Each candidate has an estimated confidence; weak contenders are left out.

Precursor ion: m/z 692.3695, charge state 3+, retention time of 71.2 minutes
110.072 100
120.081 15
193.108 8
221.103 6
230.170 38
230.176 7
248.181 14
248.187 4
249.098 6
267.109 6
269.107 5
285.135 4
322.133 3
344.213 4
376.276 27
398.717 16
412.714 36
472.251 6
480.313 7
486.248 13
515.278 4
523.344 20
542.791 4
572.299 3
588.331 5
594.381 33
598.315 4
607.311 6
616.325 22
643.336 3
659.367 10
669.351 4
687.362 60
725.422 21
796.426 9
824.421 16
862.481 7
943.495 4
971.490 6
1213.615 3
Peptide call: [TMT6plex]-NNGTAHFLEHMAFK[TMT6plex] - 0.99
Molecular formula: C88[13C]8H145N23[15N]2O24S; Monoisotopic mass: 2074.0824 Da; Explained intensity: 86%; Bond coverage: 12 of 13; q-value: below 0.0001; Species: Homo sapiens; Neutral mass: 2074.087 Da
Interpreted peaks: 110.072 [immonium H]; 120.081 [immonium F]; 230.170 [tag ion]; 249.098 [int EH-18]; 267.109 [int EH]; 269.107 [int HM]; 285.135 [int HF]; 344.213 [b1]; 376.276 [y1]; 412.714 [b6(2+)]; 486.248 [b7(2+)]; 515.278 [b3]; 523.344 [y2]; 542.791 [b8(2+)]; 588.331 [a4]; 594.381 [y3]; 598.315 [b4-18]; 607.311 [b9(2+)]; 616.325 [b4]; 659.367 [a5]; 669.351 [b5-18]; 687.362 [b5]; 725.422 [y4]; 796.426 [a6]; 824.421 [b6]; 862.481 [y5]; 943.495 [a7]; 971.490 [b7]; 1213.615 [b9]

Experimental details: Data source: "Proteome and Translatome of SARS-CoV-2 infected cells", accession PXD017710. Sample source (organism): Homo sapiens. The protease here was trypsin. Which instrument and fragmentation? Q Exactive HF and HCD.